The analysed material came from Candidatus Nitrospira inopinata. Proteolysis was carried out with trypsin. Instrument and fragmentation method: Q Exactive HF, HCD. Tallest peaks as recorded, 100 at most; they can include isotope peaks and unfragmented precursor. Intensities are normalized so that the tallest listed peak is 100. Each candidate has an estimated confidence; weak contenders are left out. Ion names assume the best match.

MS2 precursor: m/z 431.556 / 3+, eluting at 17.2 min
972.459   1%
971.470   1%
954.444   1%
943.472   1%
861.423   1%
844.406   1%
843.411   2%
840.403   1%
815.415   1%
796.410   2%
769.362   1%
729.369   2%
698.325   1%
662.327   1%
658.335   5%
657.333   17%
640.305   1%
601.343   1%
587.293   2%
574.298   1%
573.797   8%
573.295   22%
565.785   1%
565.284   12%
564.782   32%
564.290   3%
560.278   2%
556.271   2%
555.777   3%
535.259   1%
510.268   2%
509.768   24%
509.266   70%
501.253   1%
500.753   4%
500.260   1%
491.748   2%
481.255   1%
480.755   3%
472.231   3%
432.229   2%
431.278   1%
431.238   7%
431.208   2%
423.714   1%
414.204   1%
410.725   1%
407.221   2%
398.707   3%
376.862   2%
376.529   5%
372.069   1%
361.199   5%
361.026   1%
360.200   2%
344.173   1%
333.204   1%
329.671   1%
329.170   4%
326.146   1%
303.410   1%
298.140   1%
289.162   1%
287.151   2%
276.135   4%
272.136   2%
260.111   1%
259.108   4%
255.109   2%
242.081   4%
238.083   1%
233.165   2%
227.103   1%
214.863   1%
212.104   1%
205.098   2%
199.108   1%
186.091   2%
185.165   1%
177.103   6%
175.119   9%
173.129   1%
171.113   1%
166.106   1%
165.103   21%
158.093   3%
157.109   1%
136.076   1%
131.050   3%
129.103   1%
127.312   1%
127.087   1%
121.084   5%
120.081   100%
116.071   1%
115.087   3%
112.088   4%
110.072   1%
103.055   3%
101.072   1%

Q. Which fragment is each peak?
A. 175.119: y1 +R, 289.162: y2 +N, 360.200: y3 +A, 560.278: y5 +EA, 657.333: y6 +P, 329.170: y6++, 407.221: y7++ +R, 480.755: y8++ +F, 509.266: y9++ +G, 573.295: y10++ +Q, 276.135: b2 +FQ, 157.109: y1-H2O, 158.093: y1-NH3, 272.136: y2-NH3, 640.305: y6-NH3, 796.410: y7-NH3, 398.707: y7-NH3++, 943.472: y8-NH3, 500.260: y9-H2O++, 500.753: y9-NH3++, 564.290: y10-H2O++, 564.782: y10-NH3++, 259.108: b2-NH3, 177.103: int(GF-CO), 199.108: int(PE-CO), 205.098: int(GF), 227.103: int(PE), 298.140: int(PEA), 361.199: int(GFR), 101.072: imm. Q, 112.088: imm. R-NH3, 120.081: imm. F, 121.084: imm. F isotope, 260.111: b2-NH3 isotope, 329.671: y6++ isotope, 481.255: y8++ isotope, 501.253: y9-NH3++ isotope, 509.768: y9++ isotope, 510.268: y9++ 2nd isotope, 565.284: y10-NH3++ isotope, 565.785: y10-NH3++ 2nd isotope, 573.797: y10++ isotope, 574.298: y10++ 2nd isotope, 658.335: y6 isotope

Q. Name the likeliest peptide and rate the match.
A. FQGFRPEAANR (near certain, 99%)

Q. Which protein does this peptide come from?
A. Putative ABC-type transport system, ATPase and permease component (NITINOP_0489, A0A0S4KQ57), residues 117 to 127.

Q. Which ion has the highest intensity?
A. At m/z 120.081 the ion is imm. F, which denotes the immonium ion of phenylalanine.

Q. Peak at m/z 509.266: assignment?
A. For m/z 509.266, the assignment is y9++: the last 9 residues (GFRPEAANR), charge 2+.